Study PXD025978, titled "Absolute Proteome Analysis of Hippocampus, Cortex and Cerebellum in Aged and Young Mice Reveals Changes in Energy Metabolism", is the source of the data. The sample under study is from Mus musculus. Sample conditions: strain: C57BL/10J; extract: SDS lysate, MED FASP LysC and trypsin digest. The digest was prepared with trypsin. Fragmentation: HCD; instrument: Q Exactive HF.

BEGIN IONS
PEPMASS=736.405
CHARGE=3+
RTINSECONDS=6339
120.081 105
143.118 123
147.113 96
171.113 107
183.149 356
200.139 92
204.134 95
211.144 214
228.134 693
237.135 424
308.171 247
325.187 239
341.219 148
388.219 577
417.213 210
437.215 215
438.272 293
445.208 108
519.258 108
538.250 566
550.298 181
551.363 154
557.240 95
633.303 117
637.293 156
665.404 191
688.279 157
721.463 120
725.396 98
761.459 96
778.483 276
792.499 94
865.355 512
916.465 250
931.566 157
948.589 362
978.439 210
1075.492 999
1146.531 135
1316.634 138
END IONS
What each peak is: {"y1": 147.113, "y2": 204.134, "y4": 388.219, "y5": 519.258, "y6": 633.303, "y8": 865.355, "y9": 978.439, "y10": 1075.492, "y10++": 538.250, "y11": 1146.531, "y13": 1316.634, "b2": 228.134, "b3": 341.219, "b4": 438.272, "b6": 665.404, "b7": 778.483, "b9": 948.589, "b7-NH3": 761.459, "b9-NH3": 931.566, "a2": 200.139, "internal-IG-CO": 143.118, "internal-IG": 171.113, "internal-LP-CO": 183.149, "internal-LP": 211.144, "internal-NLP": 325.187, "internal-PLCEN": 557.240, "internal-PLCENM": 688.279}
Suggested sequence: LNLPINIIGLAPLCENMPSGK [almost certain, 99%]
PTMs: none | Calculated monoisotopic mass: 2206.1854 Da | Intensity explained: 75% | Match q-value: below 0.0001 | Source protein: Cytosol aminopeptidase (Lap3, Q9CPY7) | Protein positions: 322-342 | Taxon: Mus musculus | Precursor neutral mass: 2206.193 Da | Stretches of unproven order: L1-N2, I5-N6, C14-E15, P18-S19